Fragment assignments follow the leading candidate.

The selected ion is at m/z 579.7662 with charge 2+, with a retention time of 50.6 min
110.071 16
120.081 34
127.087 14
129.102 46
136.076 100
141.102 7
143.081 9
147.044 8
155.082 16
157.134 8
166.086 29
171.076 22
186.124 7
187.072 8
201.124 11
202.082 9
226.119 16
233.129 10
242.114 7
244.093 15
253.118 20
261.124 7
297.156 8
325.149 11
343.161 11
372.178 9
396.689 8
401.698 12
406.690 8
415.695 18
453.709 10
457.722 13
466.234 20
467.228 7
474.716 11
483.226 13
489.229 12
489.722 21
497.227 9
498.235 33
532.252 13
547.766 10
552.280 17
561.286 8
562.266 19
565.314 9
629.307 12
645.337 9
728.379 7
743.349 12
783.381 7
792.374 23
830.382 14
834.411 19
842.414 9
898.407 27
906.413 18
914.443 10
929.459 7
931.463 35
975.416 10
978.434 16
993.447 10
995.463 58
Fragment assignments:
120.081	immonium F
136.076	immonium Y
166.086	y1
202.082	int. NS
233.129	a2
253.118	y2
261.124	b2
396.689	b6²⁺
453.709	b7²⁺
466.234	y8-CH4SO²⁺
489.229	y8-H2O²⁺
489.722	y8-NH3²⁺
497.227	b8²⁺
498.235	y8²⁺
532.252	b4
547.766	precursor-CH4SO²⁺
629.307	int. PDRIM(+15.99)
645.337	b5
743.349	int. PDRIM(+15.99)N
783.381	y6
792.374	b6
834.411	y7-CH4SO
842.414	b7-CH4SO
898.407	y7
906.413	b7
931.463	y8-CH4SO
978.434	y8-NH3
993.447	b8
995.463	y8
Best candidate: YPDRIM(+15.99)NSF
Confidence: 99%
Precursor error: +0.3 ppm
From protein: Tubulin beta-1 chain (TUBB1, Q9H4B7)
Organism: Homo sapiens
Precursor neutral mass: 1157.518 Da

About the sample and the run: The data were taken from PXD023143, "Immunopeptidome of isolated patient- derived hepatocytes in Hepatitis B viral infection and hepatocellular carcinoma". Sampled organism(s): Homo sapiens. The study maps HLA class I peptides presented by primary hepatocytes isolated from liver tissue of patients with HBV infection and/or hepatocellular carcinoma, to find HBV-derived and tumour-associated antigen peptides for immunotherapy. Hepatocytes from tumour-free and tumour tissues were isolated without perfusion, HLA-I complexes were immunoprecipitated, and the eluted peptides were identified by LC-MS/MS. Experimental condition: extract: HLA-I bound peptides (immunoprecipitation). Enzyme: none (no digestion step). Acquisition details: instrument Orbitrap Fusion Lumos, fragmentation HCD.